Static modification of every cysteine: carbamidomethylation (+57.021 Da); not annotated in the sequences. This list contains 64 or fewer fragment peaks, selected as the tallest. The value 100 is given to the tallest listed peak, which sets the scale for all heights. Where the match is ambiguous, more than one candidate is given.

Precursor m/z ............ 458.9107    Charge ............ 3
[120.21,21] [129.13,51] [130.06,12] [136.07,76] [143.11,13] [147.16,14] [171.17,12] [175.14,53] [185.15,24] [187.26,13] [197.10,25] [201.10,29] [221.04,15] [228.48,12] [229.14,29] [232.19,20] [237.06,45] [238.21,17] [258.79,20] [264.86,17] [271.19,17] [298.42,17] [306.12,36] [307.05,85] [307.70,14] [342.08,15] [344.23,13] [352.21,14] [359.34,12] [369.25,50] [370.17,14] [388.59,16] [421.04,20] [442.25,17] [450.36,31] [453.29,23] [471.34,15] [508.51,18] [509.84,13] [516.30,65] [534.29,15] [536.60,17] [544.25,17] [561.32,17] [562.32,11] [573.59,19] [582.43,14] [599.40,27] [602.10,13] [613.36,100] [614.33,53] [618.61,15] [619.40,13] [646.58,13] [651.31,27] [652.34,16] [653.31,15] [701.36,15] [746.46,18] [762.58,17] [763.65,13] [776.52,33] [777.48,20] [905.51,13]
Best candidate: KLDLEYPFHGR - 99%
Modifications: none
Elemental formula: C64H95N17O17
Monoisotopic mass: 1373.7092 Da
Precursor mass error: +0.8 ppm
Matched intensity: 45%
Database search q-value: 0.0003
Order taken from the database: K1-D3
Annotation: 120.21: F immonium, 136.07: Y immonium, 175.14: y1, 185.15: y3^2+, 232.19: y2, 258.79: y4^2+, 307.05: y5^2+, 352.21: y3-17, 369.25: y3, 370.17: y3 13C, 509.84: y8^2+, 516.30: y4, 599.40: b5, 613.36: y5, 614.33: y5 13C, 776.52: y6, 777.48: y6 13C, 905.51: y7

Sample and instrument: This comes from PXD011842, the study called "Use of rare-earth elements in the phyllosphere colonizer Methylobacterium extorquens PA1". The material is from Methylorubrum extorquens PA1. Conditions of this sample: strain: PA1; material: bacterial cells. The peptides come from proteins digested with trypsin. Instrument used: Orbitrap Fusion. Fragmentation used: HCD. The fragment scans are low resolution (about ±0.5 m/z).